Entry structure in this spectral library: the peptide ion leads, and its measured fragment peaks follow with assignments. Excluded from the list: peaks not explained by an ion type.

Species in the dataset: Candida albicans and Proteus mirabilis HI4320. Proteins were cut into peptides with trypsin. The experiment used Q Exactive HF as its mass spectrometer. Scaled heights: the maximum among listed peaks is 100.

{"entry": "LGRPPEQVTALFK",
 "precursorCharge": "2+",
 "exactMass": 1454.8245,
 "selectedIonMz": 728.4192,
 "masses": [120.08, 129.10, 130.09, 147.11, 276.17, 294.18, 327.21, 407.27, 452.22, 480.76, 525.29, 650.36, 778.42, 849.49, 877.49, 978.54, 1021.58, 1049.57, 1129.62, 1134.67, 1162.66],
 "heights": [100, 86, 55, 84, 16, 70, 39, 11, 14, 7, 7, 15, 24, 19, 12, 12, 28, 46, 8, 41, 31],
 "ion": ["imm. F", "y1-H2O", "y1-NH3", "y1", "y2-H2O", "y2", "b3", "y3", "int. PPEQ", "b9-H2O 2+", "b10 2+", "b6", "b7", "a8", "b8", "b9", "a10", "b10", "y10", "a11", "b11"]}
Reliability: 99%

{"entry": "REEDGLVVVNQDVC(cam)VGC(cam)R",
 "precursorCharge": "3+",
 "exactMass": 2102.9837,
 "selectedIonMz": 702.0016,
 "masses": [133.04, 175.12, 186.12, 214.12, 243.11, 244.09, 375.14, 392.17, 491.24, 530.22, 587.24, 651.27, 672.33, 700.33, 750.33, 771.40, 799.39, 807.38, 865.36, 898.46, 993.42, 997.53, 1107.46],
 "heights": [9, 52, 11, 17, 18, 12, 13, 38, 20, 30, 19, 52, 22, 73, 48, 32, 100, 14, 33, 70, 15, 20, 28],
 "ion": ["imm. C(cam)", "y1", "int. VN-CO", "int. VN", "int. NQ", "int. QD", "y3-NH3", "y3", "y4", "b4", "b5", "y5", "a6", "b6", "y6", "a7", "b7", "b14 2+", "y7", "b8", "y8", "b9", "y9"]}
Reliability: 99%

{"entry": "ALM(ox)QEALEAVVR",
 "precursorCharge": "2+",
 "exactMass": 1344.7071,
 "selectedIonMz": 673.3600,
 "masses": [157.13, 158.09, 175.12, 185.13, 215.14, 243.13, 257.16, 274.19, 276.10, 314.17, 405.14, 444.29, 573.34, 686.42, 757.46, 868.49, 886.50, 1014.56, 1097.60],
 "heights": [64, 16, 100, 52, 37, 47, 28, 22, 27, 14, 17, 36, 69, 46, 95, 19, 57, 62, 17],
 "ion": ["a2", "y1-NH3", "y1", "b2", "int. LE-CO", "int. LE", "y2-NH3", "y2", "int. M(ox)Q", "int. EAL", "int. M(ox)QE", "y4", "y5", "y6", "y7", "y8-H2O", "y8", "y9", "y10-CH4SO"]}
Reliability: 99%

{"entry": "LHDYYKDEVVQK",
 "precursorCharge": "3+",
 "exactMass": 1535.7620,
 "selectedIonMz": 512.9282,
 "masses": [129.10, 130.09, 136.08, 147.11, 223.16, 251.15, 257.16, 258.14, 275.17, 344.14, 348.16, 366.18, 374.24, 416.15, 473.31, 501.24, 529.24, 602.36, 712.35, 717.37],
 "heights": [100, 24, 35, 24, 31, 55, 16, 26, 14, 15, 5, 24, 12, 8, 6, 6, 7, 4, 4, 9],
 "ion": ["y1-H2O", "y1-NH3", "imm. Y", "y1", "a2", "b2", "y2-H2O", "y2-NH3", "y2", "int. DEV", "b3-H2O", "b3", "y3", "int. HDY", "y4", "a4", "b4", "y5", "y11 2+", "y6"]}
Reliability: 99%